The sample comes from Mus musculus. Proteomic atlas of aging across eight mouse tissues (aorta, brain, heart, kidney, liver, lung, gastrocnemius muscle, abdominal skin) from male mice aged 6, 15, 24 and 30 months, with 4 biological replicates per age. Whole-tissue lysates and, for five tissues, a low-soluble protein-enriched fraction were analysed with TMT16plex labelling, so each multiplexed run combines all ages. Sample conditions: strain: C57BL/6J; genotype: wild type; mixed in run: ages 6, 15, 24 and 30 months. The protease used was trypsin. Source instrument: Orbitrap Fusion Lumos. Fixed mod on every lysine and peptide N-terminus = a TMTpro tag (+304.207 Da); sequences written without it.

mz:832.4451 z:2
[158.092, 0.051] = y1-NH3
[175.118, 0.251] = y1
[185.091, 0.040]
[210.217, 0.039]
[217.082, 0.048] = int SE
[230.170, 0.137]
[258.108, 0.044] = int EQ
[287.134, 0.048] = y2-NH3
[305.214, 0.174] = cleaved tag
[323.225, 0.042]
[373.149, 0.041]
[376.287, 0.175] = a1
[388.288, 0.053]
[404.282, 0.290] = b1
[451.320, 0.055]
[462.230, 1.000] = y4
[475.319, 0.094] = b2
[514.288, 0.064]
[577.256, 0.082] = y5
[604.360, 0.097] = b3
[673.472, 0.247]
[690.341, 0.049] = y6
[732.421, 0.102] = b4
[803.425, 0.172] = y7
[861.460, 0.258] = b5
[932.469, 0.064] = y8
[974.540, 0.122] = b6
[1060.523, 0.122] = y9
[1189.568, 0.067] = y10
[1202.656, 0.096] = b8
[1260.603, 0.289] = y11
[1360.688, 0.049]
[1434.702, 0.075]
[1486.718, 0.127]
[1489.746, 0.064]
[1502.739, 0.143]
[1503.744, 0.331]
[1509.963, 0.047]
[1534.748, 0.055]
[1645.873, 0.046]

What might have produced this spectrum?
VAEQELLDASER
Certainty: high

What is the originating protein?
Myosin-4 (Myh4, Q5SX39), residues 1705 to 1716.

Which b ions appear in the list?
b1, b2, b3, b4, b5, b6 and b8.

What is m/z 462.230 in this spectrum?
What appears at m/z 462.230 is y4, namely the last 4 residues (ASER), charge 1+.